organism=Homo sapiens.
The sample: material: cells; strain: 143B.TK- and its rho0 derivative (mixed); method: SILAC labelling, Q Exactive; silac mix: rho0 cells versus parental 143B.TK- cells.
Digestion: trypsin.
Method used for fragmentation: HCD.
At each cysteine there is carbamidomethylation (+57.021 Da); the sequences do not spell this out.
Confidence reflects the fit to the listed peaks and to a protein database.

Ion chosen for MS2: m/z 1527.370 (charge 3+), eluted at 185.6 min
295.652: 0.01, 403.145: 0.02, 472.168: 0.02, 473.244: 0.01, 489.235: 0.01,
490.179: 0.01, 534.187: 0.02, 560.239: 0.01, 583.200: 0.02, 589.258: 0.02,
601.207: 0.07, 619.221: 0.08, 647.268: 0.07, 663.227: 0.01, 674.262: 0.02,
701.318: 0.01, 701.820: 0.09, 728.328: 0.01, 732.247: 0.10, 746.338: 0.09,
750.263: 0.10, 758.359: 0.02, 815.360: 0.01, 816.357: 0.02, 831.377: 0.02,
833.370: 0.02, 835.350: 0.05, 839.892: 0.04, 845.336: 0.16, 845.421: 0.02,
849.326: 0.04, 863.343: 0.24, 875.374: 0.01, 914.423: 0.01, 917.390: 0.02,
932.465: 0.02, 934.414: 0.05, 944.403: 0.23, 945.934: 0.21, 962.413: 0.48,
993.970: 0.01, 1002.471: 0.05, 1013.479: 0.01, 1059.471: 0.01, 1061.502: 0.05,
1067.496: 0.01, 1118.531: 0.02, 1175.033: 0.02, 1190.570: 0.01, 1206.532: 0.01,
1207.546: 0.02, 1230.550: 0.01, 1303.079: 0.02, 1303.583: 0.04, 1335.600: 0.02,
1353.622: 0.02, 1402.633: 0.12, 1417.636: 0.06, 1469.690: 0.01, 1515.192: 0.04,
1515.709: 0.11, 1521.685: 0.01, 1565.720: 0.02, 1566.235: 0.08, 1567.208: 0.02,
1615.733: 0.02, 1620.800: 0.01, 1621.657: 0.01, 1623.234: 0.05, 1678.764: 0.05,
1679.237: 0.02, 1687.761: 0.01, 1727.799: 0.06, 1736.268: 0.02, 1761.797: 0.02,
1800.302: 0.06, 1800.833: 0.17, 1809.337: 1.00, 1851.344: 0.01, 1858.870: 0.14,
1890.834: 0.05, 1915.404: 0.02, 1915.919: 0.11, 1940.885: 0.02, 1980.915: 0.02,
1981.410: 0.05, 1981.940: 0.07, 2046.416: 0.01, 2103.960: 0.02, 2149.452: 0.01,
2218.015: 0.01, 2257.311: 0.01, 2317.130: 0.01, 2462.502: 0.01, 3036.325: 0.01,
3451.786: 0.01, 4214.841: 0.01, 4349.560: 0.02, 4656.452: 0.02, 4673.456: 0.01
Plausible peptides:
1) SESGEEMLVPFQDTPVEVEQNTELPDYLPEDESPTKEQDK selected as M+1: fairly confident
PTMs: none; Organism: Homo sapiens; Precursor neutral mass: 4579.088 Da (M+1 peak); Residues whose order the peaks leave open: S1-E5, P15-V18, Q20-E23, P25-D26, P29-D31, P34-K40
Interpreted peaks: 1809.337 -> y31++, 962.413 -> b9, 863.343 -> b8, 944.403 -> b9-H2O, 945.934 -> y16++, 1800.833 -> y31-NH3++, 845.336 -> b8-H2O, 1858.870 -> y32++, 1402.633 -> y12, 1515.709 -> y13, 1915.919 -> y33++ isotope, 750.263 -> b7, 732.247 -> b7-H2O, 701.820 -> y12++, 619.221 -> b6, 601.207 -> b6-H2O, 1800.302 -> y31-H2O++, 835.350 -> a8, 1623.234 -> y28++, 1678.764 -> y14, 1002.471 -> y17++, 1890.834 -> y16, 934.414 -> a9, 1061.502 -> y9, 1981.410 -> y34++ isotope, 1515.192 -> y26++, 1303.583 -> y22++ isotope, 839.892 -> y14++, 932.465 -> y8, 1915.404 -> y33++, 1565.720 -> y27++, 831.377 -> y14-NH3++, 472.168 -> b5-H2O, 1303.079 -> y22++, 589.258 -> int. PFQDT, 2103.960 -> b19, 403.145 -> int. ESGE, 845.421 -> y7, 1980.915 -> y34++, 758.359 -> y13++, 1207.546 -> b11 isotope, 473.244 -> int. EMLV, 1206.532 -> b11, 489.235 -> int. LPDY, 490.179 -> b5, 1059.471 -> b10, 993.970 -> y17-NH3++